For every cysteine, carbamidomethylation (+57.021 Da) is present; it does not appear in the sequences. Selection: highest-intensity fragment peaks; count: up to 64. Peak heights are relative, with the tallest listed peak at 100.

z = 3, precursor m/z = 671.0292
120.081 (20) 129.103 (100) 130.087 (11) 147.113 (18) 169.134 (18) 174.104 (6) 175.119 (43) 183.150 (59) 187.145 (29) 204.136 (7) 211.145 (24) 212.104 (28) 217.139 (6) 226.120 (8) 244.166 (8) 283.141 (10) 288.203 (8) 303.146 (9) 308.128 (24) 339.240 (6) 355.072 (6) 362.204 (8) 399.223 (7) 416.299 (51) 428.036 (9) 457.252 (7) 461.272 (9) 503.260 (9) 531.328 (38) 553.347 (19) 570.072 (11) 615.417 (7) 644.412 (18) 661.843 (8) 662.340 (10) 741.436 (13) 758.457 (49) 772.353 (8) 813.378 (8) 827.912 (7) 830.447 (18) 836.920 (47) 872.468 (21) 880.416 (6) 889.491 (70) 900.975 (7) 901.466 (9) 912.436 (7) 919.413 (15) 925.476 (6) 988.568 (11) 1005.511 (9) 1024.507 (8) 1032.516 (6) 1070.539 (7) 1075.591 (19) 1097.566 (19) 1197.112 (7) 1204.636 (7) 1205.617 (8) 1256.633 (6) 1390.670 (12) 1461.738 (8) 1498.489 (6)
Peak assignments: y1 (175.12), y2 (288.20), y3 (416.30), y4 (531.33), y5 (644.41), y6 (758.46), y7 (889.49), y8 (988.57), y9 (1075.59), y10 (1204.64), y13 (1461.74), y15 2+ (836.92), y16 2+ (900.98), b2 (211.15), b3 (339.24), y6-NH3 (741.44), y7-NH3 (872.47), y15-H2O 2+ (827.91), b10-H2O (1005.51), b10-H2O 2+ (503.26), a2 (183.15), internal PN (212.10), internal PNA (283.14)
Match: PIKPNAGEESVMNLDKLR
Probability correct: 99%
Molecular formula: C86H147N25O28S; Mass error: +4.5 ppm; Matched intensity: 52%; Bonds covered: 13 of 17; Protein: Succinate dehydrogenase [ubiquinone] flavoprotein subunit, mitochondrial (SDHA, P31040); Position in protein: 483-500; Organism: Homo sapiens

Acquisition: Organism(s): Homo sapiens. MS2 fragmentation method: HCD.